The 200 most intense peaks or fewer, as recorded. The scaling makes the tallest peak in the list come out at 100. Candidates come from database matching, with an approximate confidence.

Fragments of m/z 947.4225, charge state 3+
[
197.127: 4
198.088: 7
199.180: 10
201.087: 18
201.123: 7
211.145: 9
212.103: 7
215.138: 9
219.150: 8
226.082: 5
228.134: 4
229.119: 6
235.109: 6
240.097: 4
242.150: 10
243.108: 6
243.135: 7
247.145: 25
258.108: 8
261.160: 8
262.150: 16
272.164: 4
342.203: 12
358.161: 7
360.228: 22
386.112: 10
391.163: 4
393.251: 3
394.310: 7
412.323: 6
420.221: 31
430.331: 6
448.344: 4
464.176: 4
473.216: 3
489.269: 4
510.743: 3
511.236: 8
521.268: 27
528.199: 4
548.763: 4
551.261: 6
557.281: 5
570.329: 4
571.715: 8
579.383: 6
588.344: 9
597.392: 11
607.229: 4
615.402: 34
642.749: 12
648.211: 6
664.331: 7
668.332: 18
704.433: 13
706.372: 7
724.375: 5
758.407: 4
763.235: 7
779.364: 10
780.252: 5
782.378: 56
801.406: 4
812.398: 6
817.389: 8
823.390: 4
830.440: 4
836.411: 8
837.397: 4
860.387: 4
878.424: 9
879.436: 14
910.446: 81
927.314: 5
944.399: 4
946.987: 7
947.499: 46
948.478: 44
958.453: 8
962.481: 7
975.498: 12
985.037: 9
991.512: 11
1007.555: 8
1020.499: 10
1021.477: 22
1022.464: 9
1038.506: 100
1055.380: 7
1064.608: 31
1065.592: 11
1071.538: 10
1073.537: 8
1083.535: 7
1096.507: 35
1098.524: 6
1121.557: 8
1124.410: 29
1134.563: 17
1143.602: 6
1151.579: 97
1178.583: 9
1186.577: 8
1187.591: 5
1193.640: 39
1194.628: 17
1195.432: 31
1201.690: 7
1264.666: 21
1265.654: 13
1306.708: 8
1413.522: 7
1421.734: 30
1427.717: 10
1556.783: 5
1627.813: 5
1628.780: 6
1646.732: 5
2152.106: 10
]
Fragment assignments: y2 +SR (262.150); y4 +SA (420.221); y5 +T (521.268); y6 +F (668.332); y7 +N (782.378); y8 +Q (910.446); y9 +Q (1038.506); y10 +I (1151.579); y11 +L (1264.666); y12 +Y (1427.717); y13 +E (1556.783); y14 +A (1627.813); b2 +QN (243.108); b6 (780.252); b7 +F (927.314); b8 +Q (1055.380); b12 (1413.522); y9-H2O (1020.499); y9-NH3 (1021.477); y9-H2O++ (510.743); y9-NH3++ (511.236); y10-NH3 (1134.563); b2-NH3 (226.082); b3-NH3 (386.112); b5-NH3 (648.211); b6-NH3 (763.235); b9-H2O (1124.410); b10-H2O (1195.432); internal-AE (201.087); internal-IQ (242.150); internal-DFQ (391.163)
Peptide: QNC[Carbamidomethyl]FDDFQSAAEYLIQQNFTSASR, confident
Chemical formula: C122H178N34O43S
Precursor error: -1.8 ppm
Backbone bonds with an ion: 16 of 23
Source protein: Prolyl endopeptidase isoform X1 (LOC101886774, A0AC58I1G7)
Residues: 523-546
Organism: Danio rerio
Order taken from the database: Q1-N2, C3-D6, S9-A10, S21-A22, S23-R24

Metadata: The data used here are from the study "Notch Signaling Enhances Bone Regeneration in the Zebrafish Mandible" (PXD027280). The sample analysed here came from Danio rerio. The sample: material: regenerating mandible tissue. Proteins were subjected to digestion with trypsin. Which instrument? Q Exactive HF. Processing: isotope clusters collapsed and converted to charge 1; other peaks left as measured.